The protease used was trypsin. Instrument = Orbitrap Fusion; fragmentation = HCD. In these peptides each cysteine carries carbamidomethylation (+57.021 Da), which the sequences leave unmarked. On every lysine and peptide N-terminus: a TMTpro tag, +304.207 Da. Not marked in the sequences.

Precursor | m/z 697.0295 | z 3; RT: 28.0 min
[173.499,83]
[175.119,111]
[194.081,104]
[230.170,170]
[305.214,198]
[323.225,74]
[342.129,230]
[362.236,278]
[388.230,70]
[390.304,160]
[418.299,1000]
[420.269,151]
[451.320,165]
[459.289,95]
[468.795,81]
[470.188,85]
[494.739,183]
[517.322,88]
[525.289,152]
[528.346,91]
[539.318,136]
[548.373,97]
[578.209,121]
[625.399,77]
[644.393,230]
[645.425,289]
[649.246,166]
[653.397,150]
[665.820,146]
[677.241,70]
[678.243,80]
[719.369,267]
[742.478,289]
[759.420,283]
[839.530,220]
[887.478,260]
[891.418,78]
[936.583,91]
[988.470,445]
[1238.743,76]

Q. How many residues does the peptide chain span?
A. 16 residues long.

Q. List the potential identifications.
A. {"LPEDQLTPGDGHHVNR": "confident"}

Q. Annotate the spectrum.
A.
175.119: y1
305.214: whole tag
342.129: internal-PED
388.230: y3
390.304: a1
418.299: b1
470.188: internal-PEDQ
494.739: y9 2+
525.289: y4
644.393: b3
719.369: y6
759.420: b4
887.478: b5
891.418: y8
988.470: y9

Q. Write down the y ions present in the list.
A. y1, y3, y4, y6, y8 and y9.